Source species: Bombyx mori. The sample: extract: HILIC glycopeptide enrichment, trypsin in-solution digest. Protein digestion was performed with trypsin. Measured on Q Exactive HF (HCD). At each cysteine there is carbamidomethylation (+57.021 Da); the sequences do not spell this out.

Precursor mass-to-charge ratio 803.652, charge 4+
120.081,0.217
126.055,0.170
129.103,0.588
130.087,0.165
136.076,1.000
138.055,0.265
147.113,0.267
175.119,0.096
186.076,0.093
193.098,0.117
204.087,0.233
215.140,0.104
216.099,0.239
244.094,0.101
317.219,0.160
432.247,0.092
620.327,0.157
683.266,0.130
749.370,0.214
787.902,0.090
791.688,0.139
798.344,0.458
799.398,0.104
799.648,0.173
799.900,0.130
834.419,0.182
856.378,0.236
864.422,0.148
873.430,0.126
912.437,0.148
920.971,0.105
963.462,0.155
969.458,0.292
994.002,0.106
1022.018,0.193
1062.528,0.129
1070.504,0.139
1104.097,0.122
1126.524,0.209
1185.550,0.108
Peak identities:
mz,ion
120.08,imm F
129.10,y1-H2O
130.09,y1-NH3
136.08,imm Y
147.11,y1
799.40,prec-NH3++++
799.65,prec-NH3++++ 13C
799.90,prec-NH3++++ 13C2
834.42,y7
864.42,b16-H2O++
873.43,b16++
920.97,b17-H2O++
963.46,y8
994.00,b18++
1062.53,y9-CH4SO
1126.52,y9
Peptide: KSQIFSTASDNQHTVTIQVYEGERPM(+15.99)TK (tentative)